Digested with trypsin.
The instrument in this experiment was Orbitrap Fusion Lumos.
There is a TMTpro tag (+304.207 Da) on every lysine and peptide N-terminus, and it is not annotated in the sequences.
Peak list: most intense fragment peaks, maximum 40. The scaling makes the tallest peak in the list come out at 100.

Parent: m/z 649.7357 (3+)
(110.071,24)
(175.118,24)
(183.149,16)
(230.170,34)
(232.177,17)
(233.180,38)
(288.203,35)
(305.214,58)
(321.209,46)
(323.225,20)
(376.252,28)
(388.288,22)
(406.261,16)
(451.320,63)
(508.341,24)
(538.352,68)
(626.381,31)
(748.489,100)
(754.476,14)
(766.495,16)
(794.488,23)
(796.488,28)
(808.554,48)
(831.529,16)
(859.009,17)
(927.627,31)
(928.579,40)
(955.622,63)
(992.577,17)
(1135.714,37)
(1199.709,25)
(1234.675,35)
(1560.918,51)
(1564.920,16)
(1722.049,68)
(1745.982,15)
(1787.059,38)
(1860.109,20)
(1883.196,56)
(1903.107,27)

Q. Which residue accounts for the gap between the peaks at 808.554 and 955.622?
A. Gap 147.068: phenylalanine (F), residue mass 147.068.

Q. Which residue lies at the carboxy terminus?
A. Lysine, written K.

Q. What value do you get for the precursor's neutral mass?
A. The expression (m/z − 1.00728) × 3 evaluates to 1946.185 Da.

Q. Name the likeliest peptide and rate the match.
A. {"AKFPM(+15.99)PISK": "confident, 99%"}

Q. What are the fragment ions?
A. y1 at 451.320 | y2 at 538.352 | y4 at 748.489 | y6 at 992.577 | b1 at 376.252 | b2 at 808.554 | b3 at 955.622 | b5 at 1199.709 | y5-64 at 831.529 | y6-64 at 928.579 | b5-64 at 1135.714 | a3 at 927.627 | intact tag at 305.214

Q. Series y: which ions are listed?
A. y1, y2, y4 and y6.

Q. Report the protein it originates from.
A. Amine oxidase (Aoc1l3, Q6WIZ7), residues 379 to 387.

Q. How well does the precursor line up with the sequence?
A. The computed m/z is 649.7354; the error is therefore +0.4 ppm.